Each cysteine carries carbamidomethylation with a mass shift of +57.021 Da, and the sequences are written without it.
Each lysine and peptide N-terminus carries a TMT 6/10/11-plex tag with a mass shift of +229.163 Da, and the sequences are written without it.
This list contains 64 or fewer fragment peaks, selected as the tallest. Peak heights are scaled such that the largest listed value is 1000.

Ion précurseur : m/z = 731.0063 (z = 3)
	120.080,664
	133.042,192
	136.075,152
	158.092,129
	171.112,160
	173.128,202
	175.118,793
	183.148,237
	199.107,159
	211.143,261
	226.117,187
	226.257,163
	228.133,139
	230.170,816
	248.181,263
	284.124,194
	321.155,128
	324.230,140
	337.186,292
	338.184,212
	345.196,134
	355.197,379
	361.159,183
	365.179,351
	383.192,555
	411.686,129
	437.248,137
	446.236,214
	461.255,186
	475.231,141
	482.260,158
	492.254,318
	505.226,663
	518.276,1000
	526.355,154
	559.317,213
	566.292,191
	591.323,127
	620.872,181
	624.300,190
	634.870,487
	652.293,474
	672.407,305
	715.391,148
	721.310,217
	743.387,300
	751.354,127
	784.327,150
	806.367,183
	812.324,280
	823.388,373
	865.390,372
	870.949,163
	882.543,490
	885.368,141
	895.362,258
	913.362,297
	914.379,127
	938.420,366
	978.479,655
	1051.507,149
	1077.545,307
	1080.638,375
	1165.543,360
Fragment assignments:
175.118	y1 +R
338.184	y2 +Y
437.248	y3 +V
566.292	y4 +E
823.388	y6 +QE
938.420	y7 +D
1051.507	y8 +L
1165.543	y9 +N
345.196	b1 +D
505.226	b2 +C
652.293	b3 +F
812.324	b4 +C
913.362	b5 +T
158.092	y1-NH3
321.155	y2-NH3
806.367	y6-NH3
895.362	b5-H2O
624.300	a3
784.327	a4
120.080	Imm-F
133.042	Imm-C(cam)
136.075	Imm-Y
230.170	cleaved tag
Call: DCFCTINLDQEEVYR - 99%
Molecular formula: C90[13C]4H144N23[15N]O32S2 | Theoretical neutral mass: 2189.9924 Da | From protein: Ras GTPase-activating protein 2 (RASA2, Q15283) | Position in protein: 61-75 | Neutral mass: 2189.997 Da | Residues the ladder does not order: Q10-E11

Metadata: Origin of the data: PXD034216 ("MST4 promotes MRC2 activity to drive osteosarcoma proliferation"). Sample organism: Homo sapiens. Experimental condition: strain: SaOS-2; material: osteosarcoma cells; tmt mix: MST4 overexpression and empty vector control, three replicates each. Digestion of the proteins employed trypsin. Instrument used: Orbitrap Fusion. Fragmentation used: HCD.